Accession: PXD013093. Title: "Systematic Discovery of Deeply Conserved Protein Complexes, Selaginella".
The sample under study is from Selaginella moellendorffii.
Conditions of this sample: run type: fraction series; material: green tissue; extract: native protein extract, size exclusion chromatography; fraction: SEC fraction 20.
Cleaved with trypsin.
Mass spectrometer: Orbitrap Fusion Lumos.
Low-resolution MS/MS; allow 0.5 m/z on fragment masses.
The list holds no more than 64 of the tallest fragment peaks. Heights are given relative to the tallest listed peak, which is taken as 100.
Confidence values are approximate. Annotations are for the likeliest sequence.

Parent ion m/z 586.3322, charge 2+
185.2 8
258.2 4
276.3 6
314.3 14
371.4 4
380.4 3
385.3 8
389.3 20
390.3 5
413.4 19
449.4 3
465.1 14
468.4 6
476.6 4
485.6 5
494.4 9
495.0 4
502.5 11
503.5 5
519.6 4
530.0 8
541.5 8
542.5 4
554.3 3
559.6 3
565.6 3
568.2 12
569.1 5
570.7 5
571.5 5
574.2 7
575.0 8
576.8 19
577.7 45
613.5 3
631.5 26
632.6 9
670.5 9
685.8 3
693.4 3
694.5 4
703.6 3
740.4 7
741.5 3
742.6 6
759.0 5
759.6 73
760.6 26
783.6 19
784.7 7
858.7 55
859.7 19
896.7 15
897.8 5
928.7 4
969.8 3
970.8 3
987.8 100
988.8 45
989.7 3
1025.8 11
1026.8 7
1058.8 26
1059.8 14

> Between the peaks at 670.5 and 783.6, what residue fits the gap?
Gap: 113.1 | Match: leucine or isoleucine (L/I) | Residue mass: 113.1

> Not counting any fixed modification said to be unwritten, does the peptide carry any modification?
Negative.

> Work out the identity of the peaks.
{"185.2": "b2", "276.3": "y2", "314.3": "b3", "380.4": "y6++", "385.3": "a4", "389.3": "y3", "390.3": "y3 isotope", "413.4": "b4", "494.4": "y8++", "502.5": "y4", "503.5": "y4 isotope", "530.0": "y9++", "541.5": "b5", "542.5": "b5 isotope", "577.7": "prec-H2O++", "613.5": "y5-H2O", "631.5": "y5", "632.6": "y5 isotope", "670.5": "b6", "742.6": "y6-NH3", "759.6": "y6", "760.6": "y6 isotope", "783.6": "b7", "784.7": "b7 isotope", "858.7": "y7", "859.7": "y7 isotope", "896.7": "b8", "897.8": "b8 isotope", "969.8": "y8-H2O", "987.8": "y8", "988.8": "y8 isotope", "1025.8": "b9", "1026.8": "b9 isotope", "1058.8": "y9", "1059.8": "y9 isotope"}

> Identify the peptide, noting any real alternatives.
IAEVQEIIEK (very high, 99%)